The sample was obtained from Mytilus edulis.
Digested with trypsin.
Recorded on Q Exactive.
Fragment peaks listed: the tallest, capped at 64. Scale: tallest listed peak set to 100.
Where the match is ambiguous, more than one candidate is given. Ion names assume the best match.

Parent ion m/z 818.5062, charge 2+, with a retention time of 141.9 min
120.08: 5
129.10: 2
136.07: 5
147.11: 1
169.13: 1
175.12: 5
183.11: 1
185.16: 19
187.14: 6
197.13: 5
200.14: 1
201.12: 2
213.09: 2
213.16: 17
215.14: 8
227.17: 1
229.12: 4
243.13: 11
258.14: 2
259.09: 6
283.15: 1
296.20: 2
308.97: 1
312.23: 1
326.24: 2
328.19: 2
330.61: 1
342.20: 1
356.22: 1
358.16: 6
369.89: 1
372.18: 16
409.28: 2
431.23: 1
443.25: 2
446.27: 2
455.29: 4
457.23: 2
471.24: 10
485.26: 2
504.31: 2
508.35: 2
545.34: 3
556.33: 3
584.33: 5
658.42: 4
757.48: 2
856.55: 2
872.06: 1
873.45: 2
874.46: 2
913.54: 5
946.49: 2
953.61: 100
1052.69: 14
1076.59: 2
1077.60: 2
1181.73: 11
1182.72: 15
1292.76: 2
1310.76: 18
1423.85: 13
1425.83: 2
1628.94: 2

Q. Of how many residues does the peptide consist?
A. Its length is 15 residues.

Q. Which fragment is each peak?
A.
| m/z | ion |
|---|---|
| 175.12 | y1 +R |
| 446.27 | y4 +TLG |
| 545.34 | y5 +V |
| 658.42 | y6 +L |
| 757.48 | y7 +V |
| 856.55 | y8 +V |
| 953.61 | y9 +P |
| 1052.69 | y10 +V |
| 1181.73 | y11 +E |
| 1310.76 | y12 +E |
| 1423.85 | y13 +I |
| 213.16 | b2 +VI |
| 326.24 | b3 +I |
| 455.29 | b4 +E |
| 584.33 | b5 +E |
| 1292.76 | y12-H2O |
| 185.16 | a2 |
| 556.33 | a5 |
| 169.13 | int. VP-CO |
| 183.11 | int. VT-H2O |
| 187.14 | int. TL-CO |
| 197.13 | int. VP |
| 201.12 | int. VT |
| 215.14 | int. TL |
| 227.17 | int. II |
| 229.12 | int. EV |
| 243.13 | int. IE |
| 259.09 | int. EE |
| 296.20 | int. VPV |
| 358.16 | int. EEV |
| 372.18 | int. IEE |
| 409.28 | int. PVVL |
| 471.24 | int. IEEV |
| 485.26 | int. IIEE |
| 508.35 | int. PVVLV |
| 1182.72 | y11 M+1 |

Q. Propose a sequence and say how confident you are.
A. VIIEEVPVVLVTLGR [very high]

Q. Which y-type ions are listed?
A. y1, y4, y5, y6, y7, y8, y9, y10, y11, y12 and y13.